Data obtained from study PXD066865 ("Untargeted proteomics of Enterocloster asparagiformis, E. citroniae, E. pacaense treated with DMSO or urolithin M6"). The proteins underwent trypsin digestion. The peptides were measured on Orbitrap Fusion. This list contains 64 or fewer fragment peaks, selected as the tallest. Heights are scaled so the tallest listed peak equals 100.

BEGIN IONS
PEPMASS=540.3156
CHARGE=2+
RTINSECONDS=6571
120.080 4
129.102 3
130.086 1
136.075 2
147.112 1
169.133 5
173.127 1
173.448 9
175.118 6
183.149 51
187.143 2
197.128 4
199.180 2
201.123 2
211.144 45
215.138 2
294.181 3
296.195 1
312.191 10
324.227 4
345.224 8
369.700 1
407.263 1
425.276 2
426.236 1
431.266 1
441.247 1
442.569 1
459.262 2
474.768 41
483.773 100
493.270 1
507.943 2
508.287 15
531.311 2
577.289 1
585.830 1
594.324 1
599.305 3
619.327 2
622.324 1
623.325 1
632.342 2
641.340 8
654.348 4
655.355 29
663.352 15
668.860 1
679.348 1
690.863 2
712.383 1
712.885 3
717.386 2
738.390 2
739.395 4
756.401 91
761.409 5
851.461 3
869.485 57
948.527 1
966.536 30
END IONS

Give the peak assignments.
175.118  y1 +R
345.224  y3 +GI
508.287  y4 +Y
655.355  y5 +F
756.401  y6 +T
869.485  y7 +L
966.536  y8 +P
483.773  y8(2+)
211.144  b2 +IP
324.227  b3 +L
425.276  b4 +T
738.390  y6-H2O
369.700  y6-H2O(2+)
948.527  y8-H2O
474.768  y8-H2O(2+)
407.263  b4-H2O
183.149  a2
531.311  precursor-H2O(2+)
187.143  internal-LT-CO
197.128  internal-LT-H2O
215.138  internal-LT
294.181  internal-PLT-H2O
312.191  internal-PLT
459.262  internal-PLTF
622.324  internal-PLTFY
679.348  internal-PLTFYG
120.080  immonium F
136.075  immonium Y

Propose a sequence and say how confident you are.
IPLTFYGIR
Probability correct: 0.99
Alternatives: none close

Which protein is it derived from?
Nicotinate phosphoribosyltransferase (ABID13_001016, A0AA41K7C9, Enterocloster citroniae), residues 254 to 262; it is shared, with other genes numbering 2.

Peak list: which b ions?
b2, b3 and b4.